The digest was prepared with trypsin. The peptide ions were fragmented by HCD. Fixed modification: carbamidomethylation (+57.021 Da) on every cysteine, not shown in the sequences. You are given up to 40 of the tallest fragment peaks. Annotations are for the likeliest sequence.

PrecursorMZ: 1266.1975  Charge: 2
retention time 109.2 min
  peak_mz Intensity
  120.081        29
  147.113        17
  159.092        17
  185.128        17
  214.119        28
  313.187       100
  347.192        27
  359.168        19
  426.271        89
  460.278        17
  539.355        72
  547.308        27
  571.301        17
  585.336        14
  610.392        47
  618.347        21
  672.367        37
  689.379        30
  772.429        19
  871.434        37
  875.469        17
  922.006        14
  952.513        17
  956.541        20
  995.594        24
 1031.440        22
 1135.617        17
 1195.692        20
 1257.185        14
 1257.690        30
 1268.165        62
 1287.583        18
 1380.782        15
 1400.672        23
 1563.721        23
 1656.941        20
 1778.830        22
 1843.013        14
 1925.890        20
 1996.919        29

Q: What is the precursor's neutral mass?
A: From (m/z − 1.00728) × 2 we get 2530.380 Da.

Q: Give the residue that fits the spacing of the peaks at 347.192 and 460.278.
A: The gap is 113.086, which matches leucine or isoleucine (L/I), residue mass 113.084.

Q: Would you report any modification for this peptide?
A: No, nothing to report.

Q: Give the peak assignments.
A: 147.113 [y1], 159.092 [immonium W], 347.192 [y3], 359.168 [b3], 460.278 [y4], 547.308 [y5], 585.336 [b5], 618.347 [y6], 672.367 [b6], 689.379 [y7], 772.429 [b14++], 875.469 [y8], 922.006 [b16++], 995.594 [b9], 1135.617 [y21-H2O++], 1195.692 [b11], 1257.185 [parent-H2O++], 1257.690 [parent-NH3++], 1380.782 [b13], 1656.941 [b15], 1843.013 [b16]

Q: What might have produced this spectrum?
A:
* RSDLLSPLLSLGQYLWAASLAEK - 0.99

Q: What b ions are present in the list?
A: b3, b5, b6, b9, b11, b13, b14, b15 and b16.

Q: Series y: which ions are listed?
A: y1, y3, y4, y5, y6, y7 and y8.

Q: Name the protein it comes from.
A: Nuclear pore complex protein Nup133 (NUP133, Q8WUM0), residues 843 to 865.

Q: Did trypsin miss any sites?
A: Missed sites: 1, after R1.